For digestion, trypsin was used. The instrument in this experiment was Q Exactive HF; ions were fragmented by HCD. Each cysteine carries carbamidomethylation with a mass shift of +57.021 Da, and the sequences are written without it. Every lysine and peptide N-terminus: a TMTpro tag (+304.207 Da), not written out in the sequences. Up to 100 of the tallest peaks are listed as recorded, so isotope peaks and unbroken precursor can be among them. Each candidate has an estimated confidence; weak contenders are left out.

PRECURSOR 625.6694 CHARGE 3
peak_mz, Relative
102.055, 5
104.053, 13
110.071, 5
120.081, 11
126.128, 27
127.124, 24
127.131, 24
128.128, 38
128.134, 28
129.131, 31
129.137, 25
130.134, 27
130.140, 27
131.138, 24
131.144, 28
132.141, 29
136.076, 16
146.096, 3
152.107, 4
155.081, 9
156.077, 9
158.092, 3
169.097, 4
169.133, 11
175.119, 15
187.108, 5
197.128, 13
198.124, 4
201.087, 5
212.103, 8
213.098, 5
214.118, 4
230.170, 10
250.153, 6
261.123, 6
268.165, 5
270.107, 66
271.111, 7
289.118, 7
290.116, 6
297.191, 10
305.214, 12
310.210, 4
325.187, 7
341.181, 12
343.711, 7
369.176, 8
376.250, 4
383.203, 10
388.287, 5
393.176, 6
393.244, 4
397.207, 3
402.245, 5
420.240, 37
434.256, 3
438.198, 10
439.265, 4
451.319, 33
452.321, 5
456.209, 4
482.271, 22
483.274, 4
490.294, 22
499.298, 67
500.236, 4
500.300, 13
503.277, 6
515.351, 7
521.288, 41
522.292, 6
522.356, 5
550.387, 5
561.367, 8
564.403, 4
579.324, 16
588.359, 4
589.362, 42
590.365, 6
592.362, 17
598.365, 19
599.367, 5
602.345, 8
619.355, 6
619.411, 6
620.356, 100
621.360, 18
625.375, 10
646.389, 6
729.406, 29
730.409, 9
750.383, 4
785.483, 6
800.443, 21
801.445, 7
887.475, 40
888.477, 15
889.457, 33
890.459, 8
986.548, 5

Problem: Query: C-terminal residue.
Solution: Arginine, symbol R.

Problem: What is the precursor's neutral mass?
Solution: Computed: 1873.986 Da. Method: (m/z − 1.00728) × 3.

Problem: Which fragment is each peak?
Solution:
ion	m/z
y1 +R	175.119
y4 +GGI	402.245
y5 +P	499.298
y5++	250.153
y6 +V	598.365
y7 +M	729.406
y8 +A	800.443
y9 +S	887.475
y10 +V	986.548
b1 +N[Deamidated]	420.240
b2 +T	521.288
b3 +V	620.356
b6 +PGD	889.457
y1-NH3	158.092
y5-NH3	482.271
b2-H2O	503.277
b3-H2O	602.345
a3	592.362
int. PG	155.081
int. VS-H2O	169.097
int. VP-CO	169.133
int. VS	187.108
int. VP	197.128
int. PGG	212.103
int. PGD	270.107
int. SAM	290.116
int. PGGI	325.187
int. VPGD	369.176
int. PGDVS	456.209
immonium M	104.053
tag ion	305.214
reporter	126.128
reporter	127.124
reporter	127.131
reporter	128.128
reporter	128.134
reporter	129.131
reporter	129.137
reporter	130.134
reporter	130.140
reporter	131.138
reporter	131.144
reporter	132.141
int. PGD iso1	271.111
y5-NH3 iso1	483.274
y5 iso1	500.300
b2 iso1	522.292
y6 iso1	599.367
b3 iso1	621.360
y7 iso1	730.409
y8 iso1	801.445
y9 iso1	888.477
b6 iso1	890.459

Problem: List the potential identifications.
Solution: N[Deamidated]TVPGDVSAMVPGGIR
Assignment confidence: 99%